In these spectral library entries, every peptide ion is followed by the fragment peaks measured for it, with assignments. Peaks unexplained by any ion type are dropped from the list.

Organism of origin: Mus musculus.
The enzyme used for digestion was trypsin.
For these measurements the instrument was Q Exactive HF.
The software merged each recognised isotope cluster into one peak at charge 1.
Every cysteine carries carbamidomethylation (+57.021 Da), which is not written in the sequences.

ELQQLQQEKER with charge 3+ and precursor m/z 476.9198
101.071   10000 = immonium Q
102.055   2149 = a1
112.087   487 = immonium R-NH3
175.119   6338 = y1
215.139   9915 = a2
225.123   5212 = b2-H2O
243.134   1969 = b2
304.161   1665 = y2
336.669   1001 = y5-NH3^2
353.182   5521 = b3-H2O
370.208   1296 = internal-LQQ
400.206   2009 = y6-H2O^2
400.698   2081 = y6-NH3^2
409.212   587 = y6^2
432.256   1815 = y3
481.240   523 = b4-H2O
520.777   1041 = y8-H2O^2
561.300   1717 = y4
689.357   2718 = y5
817.417   1720 = y6
930.501   3438 = y7
1041.533   765 = y8-NH3
Confidence in the match: 0.99